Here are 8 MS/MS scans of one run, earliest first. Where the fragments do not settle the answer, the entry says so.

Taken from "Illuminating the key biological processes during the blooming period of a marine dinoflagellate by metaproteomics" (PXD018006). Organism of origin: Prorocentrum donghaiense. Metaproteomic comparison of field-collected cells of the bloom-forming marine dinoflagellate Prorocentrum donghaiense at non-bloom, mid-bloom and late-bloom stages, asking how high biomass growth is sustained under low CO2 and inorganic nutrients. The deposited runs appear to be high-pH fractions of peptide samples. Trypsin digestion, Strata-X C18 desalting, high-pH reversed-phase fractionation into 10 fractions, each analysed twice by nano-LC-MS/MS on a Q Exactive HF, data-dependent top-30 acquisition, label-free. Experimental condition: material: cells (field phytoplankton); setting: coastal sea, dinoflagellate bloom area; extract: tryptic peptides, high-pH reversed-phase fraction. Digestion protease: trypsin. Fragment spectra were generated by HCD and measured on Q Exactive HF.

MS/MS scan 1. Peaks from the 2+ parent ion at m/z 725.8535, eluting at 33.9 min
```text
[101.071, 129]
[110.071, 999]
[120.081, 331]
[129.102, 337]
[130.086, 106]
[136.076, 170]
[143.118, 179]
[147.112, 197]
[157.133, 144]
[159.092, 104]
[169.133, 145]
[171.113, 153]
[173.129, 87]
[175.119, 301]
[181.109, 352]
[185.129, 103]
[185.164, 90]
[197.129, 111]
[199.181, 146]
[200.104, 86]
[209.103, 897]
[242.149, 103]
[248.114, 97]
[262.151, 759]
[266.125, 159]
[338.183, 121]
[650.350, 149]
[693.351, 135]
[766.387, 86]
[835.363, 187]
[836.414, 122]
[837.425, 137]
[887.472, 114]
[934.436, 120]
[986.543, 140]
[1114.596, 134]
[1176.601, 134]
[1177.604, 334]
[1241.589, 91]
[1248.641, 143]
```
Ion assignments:
y1	175.119
y2	262.151
b2	209.103
b3	266.125
y12-CH4SO	1176.601
b3-H2O	248.114
a2	181.109
int IA-CO	157.133
int IA	185.129
int IAG	242.149
Imm-H	110.071
Imm-F	120.081
y12-CH4SO iso1	1177.604
Leading candidate: HAGM(ox)SIAGFLADSR selected as M+2 (0.75)

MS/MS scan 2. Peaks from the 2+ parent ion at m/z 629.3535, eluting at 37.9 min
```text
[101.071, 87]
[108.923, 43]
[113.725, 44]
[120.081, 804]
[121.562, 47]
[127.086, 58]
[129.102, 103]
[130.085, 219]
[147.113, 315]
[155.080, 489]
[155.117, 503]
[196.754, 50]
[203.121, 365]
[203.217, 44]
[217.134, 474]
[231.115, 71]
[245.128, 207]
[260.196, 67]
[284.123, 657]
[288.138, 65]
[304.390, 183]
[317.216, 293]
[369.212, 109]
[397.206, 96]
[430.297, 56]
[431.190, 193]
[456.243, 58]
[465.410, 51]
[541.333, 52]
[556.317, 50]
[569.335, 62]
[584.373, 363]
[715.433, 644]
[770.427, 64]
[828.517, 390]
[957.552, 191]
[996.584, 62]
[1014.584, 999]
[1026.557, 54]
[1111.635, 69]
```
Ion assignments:
y1	147.113
y2	260.196
y3	317.216
y7	715.433
y9	957.552
y10	1014.584
y1-H2O	129.102
y1-NH3	130.085
b3-NH3	284.123
b4-NH3	397.206
Leading candidate: KN(deam)GLERGANGLK (0.85) or KNGLERGANGLK selected as M+1 (0.05)
Either deamidation, or the instrument picked a heavier isotope.
Error: +7.0 ppm

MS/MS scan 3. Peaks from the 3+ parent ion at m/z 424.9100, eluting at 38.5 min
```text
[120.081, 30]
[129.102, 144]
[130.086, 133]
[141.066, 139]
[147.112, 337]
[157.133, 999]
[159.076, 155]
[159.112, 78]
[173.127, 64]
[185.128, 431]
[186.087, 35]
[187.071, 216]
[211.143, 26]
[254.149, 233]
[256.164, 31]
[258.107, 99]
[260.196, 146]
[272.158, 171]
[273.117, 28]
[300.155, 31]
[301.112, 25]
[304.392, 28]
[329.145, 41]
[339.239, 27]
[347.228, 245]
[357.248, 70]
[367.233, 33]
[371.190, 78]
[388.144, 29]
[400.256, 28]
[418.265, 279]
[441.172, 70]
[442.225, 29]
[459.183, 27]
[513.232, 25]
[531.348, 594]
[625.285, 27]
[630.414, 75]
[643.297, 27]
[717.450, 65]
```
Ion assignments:
y1	147.112
y2	260.196
y3	347.228
y4	418.265
y5	531.348
y6	630.414
y7	717.450
b2	185.128
b3	256.164
b4	371.190
b5	442.225
b7	643.297
y1-H2O	129.102
y1-NH3	130.086
y4-H2O	400.256
b7-H2O	625.285
a2	157.133
int AS-H2O	141.066
int AS	159.076
int AN	186.087
int AD	187.071
int LAS-H2O	254.149
int ADA	258.107
int LAS	272.158
int ANS	273.117
int LAD	300.155
int DAN	301.112
int DANS	388.144
Leading candidate: ALADANSVLASIK (0.75)

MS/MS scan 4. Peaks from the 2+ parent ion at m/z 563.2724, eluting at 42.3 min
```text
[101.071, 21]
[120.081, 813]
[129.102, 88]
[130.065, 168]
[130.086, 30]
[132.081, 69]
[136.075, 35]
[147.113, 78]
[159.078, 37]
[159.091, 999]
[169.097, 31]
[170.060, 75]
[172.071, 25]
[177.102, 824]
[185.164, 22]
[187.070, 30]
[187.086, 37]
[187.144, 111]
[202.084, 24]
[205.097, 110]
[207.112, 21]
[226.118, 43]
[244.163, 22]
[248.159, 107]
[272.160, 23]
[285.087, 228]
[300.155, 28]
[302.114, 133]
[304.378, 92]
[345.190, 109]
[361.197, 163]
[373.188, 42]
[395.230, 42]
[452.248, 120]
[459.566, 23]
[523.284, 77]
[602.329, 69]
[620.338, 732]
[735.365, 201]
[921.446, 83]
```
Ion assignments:
y1	147.113
y2	248.159
y3	395.230
y4	452.248
y5	523.284
y6	620.338
y7	735.365
y8	921.446
b2	205.097
y1-H2O	129.102
y1-NH3	130.086
y6-H2O	602.329
b2-H2O	187.086
a2	177.102
int PA	169.097
int PAG	226.118
int WD	302.114
int PAGF	373.188
Imm-F	120.081
Imm-W	159.091
Leading candidate: GFWDPAGFTK (0.99)
Error: +1.0 ppm
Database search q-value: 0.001
Termini: one end was not made by the enzyme

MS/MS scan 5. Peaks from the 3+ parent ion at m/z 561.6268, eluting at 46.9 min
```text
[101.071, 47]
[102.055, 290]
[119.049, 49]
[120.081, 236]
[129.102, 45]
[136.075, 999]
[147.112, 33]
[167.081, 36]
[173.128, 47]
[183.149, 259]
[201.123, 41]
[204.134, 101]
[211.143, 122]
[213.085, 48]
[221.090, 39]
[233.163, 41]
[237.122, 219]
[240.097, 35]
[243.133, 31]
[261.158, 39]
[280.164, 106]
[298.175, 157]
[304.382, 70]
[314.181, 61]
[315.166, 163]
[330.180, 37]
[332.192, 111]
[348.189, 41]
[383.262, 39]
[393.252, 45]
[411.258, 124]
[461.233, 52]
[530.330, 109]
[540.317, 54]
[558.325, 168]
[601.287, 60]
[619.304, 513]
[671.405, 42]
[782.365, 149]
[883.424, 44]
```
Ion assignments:
y1	147.112
y2	204.134
y3	332.192
y4	461.233
y6	619.304
y7	782.365
b2	211.143
b3	298.175
b4	411.258
b5	558.325
b6	671.405
y1-H2O	129.102
y3-H2O	314.181
y3-NH3	315.166
y6-H2O	601.287
b3-H2O	280.164
b4-H2O	393.252
b5-H2O	540.317
a2	183.149
a4	383.262
a5	530.330
int LS-CO	173.128
int LS	201.123
int YG	221.090
int LF-CO	233.163
int LE	243.133
int LF	261.158
int SLF-H2O	330.180
int SLF	348.189
Imm-Q	101.071
Imm-E	102.055
Imm-F	120.081
Imm-Y	136.075
Leading candidate: PLSLFLETYGTEQGK (0.99)
Error: +1.3 ppm
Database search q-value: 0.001

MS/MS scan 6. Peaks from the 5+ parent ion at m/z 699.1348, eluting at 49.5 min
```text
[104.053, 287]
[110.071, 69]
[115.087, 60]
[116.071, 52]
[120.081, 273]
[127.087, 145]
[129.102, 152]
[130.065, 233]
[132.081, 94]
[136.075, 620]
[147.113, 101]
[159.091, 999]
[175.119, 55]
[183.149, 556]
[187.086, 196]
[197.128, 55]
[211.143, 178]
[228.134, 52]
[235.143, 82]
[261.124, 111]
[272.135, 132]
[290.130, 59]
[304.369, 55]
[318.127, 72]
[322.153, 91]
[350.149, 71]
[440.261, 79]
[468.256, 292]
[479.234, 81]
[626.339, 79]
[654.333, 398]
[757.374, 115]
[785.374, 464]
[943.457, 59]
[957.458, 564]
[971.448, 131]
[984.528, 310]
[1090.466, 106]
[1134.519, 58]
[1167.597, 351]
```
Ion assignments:
y1	147.113
y8	957.458
y8++	479.234
y10	1167.597
b2	272.135
b4	468.256
b5	654.333
b6	785.374
b7	971.448
b8	1134.519
y1-H2O	129.102
a4	440.261
a5	626.339
a7	943.457
int PI-CO	183.149
int PV	197.128
int PI	211.143
int VQ	228.134
int PY	261.124
int WM-CO	290.130
int WM	318.127
int WY-CO	322.153
int WY	350.149
Imm-M	104.053
Imm-H	110.071
Imm-Y	136.075
Imm-W	159.091
Leading candidate: RDPVWMWYVQDEKDDPYVPIPAHAWTM(ox)K selected as M+2 (0.65) or RDPVWMWYVQDEKDDPYVPIPAHAW(ox)TMK selected as M+2 (0.15) or RDPVWMWYVQDEKDDPYVPIPAH(ox)AWTMK selected as M+2 (0.05)
The site of the modification is ambiguous.

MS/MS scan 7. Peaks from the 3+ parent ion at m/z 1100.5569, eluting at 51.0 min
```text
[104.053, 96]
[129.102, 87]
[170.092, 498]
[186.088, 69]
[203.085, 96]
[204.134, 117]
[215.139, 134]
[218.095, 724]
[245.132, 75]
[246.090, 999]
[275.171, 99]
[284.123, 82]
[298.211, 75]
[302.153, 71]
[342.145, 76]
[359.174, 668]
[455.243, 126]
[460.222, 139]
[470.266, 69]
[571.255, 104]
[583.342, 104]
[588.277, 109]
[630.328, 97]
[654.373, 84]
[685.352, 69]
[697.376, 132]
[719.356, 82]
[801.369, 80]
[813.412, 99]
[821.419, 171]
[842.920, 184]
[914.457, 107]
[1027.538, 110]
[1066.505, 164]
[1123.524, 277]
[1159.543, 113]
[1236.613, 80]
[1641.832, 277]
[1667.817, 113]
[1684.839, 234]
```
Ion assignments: -
Leading candidate: no peptide assigned

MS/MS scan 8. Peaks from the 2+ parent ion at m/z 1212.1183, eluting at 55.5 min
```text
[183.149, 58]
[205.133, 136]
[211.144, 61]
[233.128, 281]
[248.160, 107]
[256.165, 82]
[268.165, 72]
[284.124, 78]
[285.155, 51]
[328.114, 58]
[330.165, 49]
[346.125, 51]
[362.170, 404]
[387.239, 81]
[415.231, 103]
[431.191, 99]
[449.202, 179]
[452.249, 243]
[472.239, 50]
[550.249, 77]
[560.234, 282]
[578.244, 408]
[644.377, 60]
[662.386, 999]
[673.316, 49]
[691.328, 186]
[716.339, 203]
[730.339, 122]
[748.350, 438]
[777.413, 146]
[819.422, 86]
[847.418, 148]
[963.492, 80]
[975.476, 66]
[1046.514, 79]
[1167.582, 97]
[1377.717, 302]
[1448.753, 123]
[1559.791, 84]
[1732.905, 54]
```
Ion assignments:
y2	248.160
y4	452.249
y6	662.386
y7	777.413
y8	963.492
y10	1167.582
y12	1377.717
y13	1448.753
y16	1732.905
b3	362.170
b4	449.202
b5	578.244
b6	691.328
b7	748.350
b8	847.418
b9	975.476
b10	1046.514
y6-H2O	644.377
y14-NH3	1559.791
b4-H2O	431.191
b5-H2O	560.234
b6-H2O	673.316
b7-H2O	730.339
a5	550.249
a8	819.422
int PL-CO	183.149
int PL	211.144
int PLG	268.165
int GVQ	285.155
int SEL	330.165
int PLGF	415.231
int PLGFWD	716.339
Leading candidate: AFE(me)SELGVQAPLGFWDPIGFTK (0.35)